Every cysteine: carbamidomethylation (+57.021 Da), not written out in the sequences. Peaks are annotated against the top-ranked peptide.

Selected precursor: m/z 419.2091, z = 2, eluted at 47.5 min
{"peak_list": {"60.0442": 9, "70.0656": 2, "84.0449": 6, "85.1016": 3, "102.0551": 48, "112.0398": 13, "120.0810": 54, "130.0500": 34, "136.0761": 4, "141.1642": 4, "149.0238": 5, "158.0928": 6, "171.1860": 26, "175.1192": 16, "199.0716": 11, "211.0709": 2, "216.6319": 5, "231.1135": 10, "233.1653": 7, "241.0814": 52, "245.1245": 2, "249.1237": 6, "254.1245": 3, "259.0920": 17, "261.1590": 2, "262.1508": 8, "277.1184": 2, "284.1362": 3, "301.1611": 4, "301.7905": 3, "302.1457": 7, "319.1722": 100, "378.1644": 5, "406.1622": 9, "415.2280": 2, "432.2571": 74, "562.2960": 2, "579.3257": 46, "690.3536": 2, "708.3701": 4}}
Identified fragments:
175.1192,y1 +R
262.1508,y2 +S
319.1722,y3 +G
432.2571,y4 +L
216.6319,y4^2+
579.3257,y5 +F
708.3701,y6 +E
130.0500,b1 +(ac)-S
259.0920,b2 +E
406.1622,b3 +F
158.0928,y1-17
245.1245,y2-17
301.1611,y3-18
302.1457,y3-17
415.2280,y4-17
562.2960,y5-17
690.3536,y6-18
241.0814,b2-18
102.0551,a1
378.1644,a3
233.1653,internal FL-28
249.1237,internal EF-28
261.1590,internal FL
277.1184,internal EF
60.0442,immonium S
84.0449,immonium E-18
120.0810,immonium F
Best match: (ac)-SEFLGSR
Match confidence: 99%
Mods: acetylation on the N-terminus | Elemental formula: C36H56N10O13 | Theoretical neutral mass: 836.4028 Da | Share of listed intensity explained: 85% | Backbone bonds with an ion: 6 of 6 | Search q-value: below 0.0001 | Species: Sordaria macrospora | Order taken from the database: none

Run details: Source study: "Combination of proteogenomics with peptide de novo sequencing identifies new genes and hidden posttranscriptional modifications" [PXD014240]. Sample: Sordaria macrospora. Sample details: strain: R19027 (wild type); genotype: wild type; genome: PRJNA391581; material: mycelium; time: 7 days; medium: BMM liquid medium; method: trypsin digestion, pH 8. Proteins were digested with trypsin.